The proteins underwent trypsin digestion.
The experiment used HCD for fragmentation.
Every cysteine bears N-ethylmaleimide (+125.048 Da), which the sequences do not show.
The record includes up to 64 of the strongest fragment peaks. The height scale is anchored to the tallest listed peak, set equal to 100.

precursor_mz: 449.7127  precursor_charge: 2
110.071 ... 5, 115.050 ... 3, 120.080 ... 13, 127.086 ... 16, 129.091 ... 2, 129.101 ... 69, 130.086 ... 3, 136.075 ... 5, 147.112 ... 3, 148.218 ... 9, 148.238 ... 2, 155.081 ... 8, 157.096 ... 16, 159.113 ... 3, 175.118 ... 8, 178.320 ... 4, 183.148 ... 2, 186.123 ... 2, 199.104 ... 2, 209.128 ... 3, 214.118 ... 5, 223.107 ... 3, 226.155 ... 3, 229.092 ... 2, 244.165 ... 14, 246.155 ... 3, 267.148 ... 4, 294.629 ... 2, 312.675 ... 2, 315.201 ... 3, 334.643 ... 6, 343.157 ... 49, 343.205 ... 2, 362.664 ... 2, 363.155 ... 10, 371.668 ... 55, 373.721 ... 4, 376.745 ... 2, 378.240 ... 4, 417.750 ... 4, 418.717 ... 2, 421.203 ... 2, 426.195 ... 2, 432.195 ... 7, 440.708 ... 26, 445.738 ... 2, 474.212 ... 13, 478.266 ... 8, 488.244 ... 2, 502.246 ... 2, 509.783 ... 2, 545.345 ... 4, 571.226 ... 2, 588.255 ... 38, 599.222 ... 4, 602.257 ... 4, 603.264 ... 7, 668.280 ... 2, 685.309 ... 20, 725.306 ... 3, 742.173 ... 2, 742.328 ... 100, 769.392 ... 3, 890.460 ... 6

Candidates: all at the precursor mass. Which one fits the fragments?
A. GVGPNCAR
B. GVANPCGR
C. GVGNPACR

Best fit: A
Counting the matched b and y ions gives 12 for A, 5 for B and 9 for C.

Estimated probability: 99%
What each peak is: 127.086 int GP-CO | 129.101 a2 | 155.081 int GP | 157.096 b2 | 175.118 y1 | 186.123 a3 | 214.118 b3 | 246.155 y2 | 294.629 y4++ | 334.643 y5-NH3++ | 343.157 y5++ | 363.155 y6-NH3++ | 371.668 y6++ | 421.203 y7++ | 440.708 precursor-H2O++ | 474.212 y3 | 571.226 y4-NH3 | 588.255 y4 | 668.280 y5-NH3 | 685.309 y5 | 725.306 y6-NH3 | 742.328 y6